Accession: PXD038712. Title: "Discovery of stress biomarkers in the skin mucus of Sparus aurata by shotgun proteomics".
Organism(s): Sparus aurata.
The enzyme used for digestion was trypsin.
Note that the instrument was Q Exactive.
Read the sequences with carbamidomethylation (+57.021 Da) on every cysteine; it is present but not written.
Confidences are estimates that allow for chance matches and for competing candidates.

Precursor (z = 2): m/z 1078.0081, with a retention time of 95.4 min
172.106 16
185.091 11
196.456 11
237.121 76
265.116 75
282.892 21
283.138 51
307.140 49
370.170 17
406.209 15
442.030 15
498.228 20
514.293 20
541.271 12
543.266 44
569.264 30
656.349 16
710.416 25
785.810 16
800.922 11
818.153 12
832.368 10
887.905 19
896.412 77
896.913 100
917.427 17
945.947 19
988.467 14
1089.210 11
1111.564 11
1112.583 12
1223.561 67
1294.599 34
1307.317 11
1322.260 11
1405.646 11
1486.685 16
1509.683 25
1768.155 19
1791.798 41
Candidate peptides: {"TYVPGQSQAPCYFIHVCK": "near certain"}
Modified residues: only the fixed ones
Molecular formula: C97H143N25O27S2
Calculated monoisotopic mass: 2154.0027 Da
Explained intensity: 71%
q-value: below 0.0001
Fragment matches:
172.106 16 unassigned
185.091 11 unassigned
196.456 11 unassigned
237.121 76 a(2)
265.116 75 b(2)
282.892 21 unassigned
283.138 51 PGQ internal
307.140 49 y(2)
370.170 17 PGQS internal
406.209 15 y(3)
442.030 15 unassigned
498.228 20 PGQSQ internal
514.293 20 unassigned
541.271 12 unassigned
543.266 44 y(4)
569.264 30 PGQSQA internal
656.349 16 y(5)
710.416 25 unassigned
785.810 16 unassigned
800.922 11 unassigned
818.153 12 unassigned
832.368 10 unassigned
887.905 19 y(15)-17^2
896.412 77 y(15)^2
896.913 100 y(15)^2 iso1
917.427 17 unassigned
945.947 19 y(16)^2
988.467 14 unassigned
1089.210 11 unassigned
1111.564 11 unassigned
1112.583 12 unassigned
1223.561 67 y(9)
1294.599 34 y(10)
1307.317 11 unassigned
1322.260 11 unassigned
1405.646 11 unassigned
1486.685 16 unassigned
1509.683 25 y(12)
1768.155 19 unassigned
1791.798 41 y(15)